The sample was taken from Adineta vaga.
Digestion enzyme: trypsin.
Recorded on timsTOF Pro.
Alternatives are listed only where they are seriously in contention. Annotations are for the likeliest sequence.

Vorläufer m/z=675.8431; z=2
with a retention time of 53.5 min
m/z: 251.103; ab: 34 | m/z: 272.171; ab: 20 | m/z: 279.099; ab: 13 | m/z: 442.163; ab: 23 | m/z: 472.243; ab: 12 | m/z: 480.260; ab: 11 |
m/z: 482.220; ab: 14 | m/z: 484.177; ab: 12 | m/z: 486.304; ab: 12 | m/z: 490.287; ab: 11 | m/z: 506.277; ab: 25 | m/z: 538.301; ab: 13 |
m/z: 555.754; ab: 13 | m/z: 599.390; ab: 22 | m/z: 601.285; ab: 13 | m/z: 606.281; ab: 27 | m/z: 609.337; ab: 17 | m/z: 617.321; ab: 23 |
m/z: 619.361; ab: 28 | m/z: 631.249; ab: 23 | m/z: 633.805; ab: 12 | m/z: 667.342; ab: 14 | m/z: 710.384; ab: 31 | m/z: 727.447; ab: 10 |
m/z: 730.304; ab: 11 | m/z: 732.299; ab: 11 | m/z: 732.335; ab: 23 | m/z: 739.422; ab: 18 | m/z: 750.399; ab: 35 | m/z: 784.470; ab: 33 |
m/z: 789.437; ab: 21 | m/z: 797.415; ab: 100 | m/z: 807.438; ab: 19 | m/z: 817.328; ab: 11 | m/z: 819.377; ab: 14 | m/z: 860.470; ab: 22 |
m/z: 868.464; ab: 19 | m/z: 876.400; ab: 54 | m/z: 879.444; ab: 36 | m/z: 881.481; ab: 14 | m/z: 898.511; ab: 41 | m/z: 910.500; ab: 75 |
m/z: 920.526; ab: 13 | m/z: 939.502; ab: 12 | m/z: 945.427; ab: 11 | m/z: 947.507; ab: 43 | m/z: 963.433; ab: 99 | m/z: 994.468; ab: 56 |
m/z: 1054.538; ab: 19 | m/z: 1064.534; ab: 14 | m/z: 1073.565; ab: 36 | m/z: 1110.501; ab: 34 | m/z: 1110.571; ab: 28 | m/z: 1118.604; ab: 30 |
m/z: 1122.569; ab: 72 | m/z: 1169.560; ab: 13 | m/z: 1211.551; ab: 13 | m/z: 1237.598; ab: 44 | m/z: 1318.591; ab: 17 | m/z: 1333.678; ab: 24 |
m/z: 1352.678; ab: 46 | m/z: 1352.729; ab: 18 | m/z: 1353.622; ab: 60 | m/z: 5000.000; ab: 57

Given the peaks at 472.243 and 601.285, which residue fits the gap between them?
Peak-to-peak difference 129.042; matches glutamate (E), residue mass 129.043.

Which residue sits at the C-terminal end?
R, that is, arginine.

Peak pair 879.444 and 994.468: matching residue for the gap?
Gap 115.024: aspartate (D), residue mass 115.027.

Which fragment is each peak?
472.243 (b4), 506.277 (y4), 601.285 (b5), 619.361 (y5), 732.335 (b6), 750.399 (y6), 879.444 (y7), 994.468 (y8), 1122.569 (y9), 1237.598 (y10)

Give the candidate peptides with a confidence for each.
LDKDEMLSMIR
Certainty: secure
Could also be: nothing close
Likely also present: DYYLSTAYTVR [z=2] - 279.099 (b2), 442.163 (b3), 538.301 (y4), 609.337 (y5), 710.384 (y6), 797.415 (y7), 910.500 (y8), 1073.565 (y9)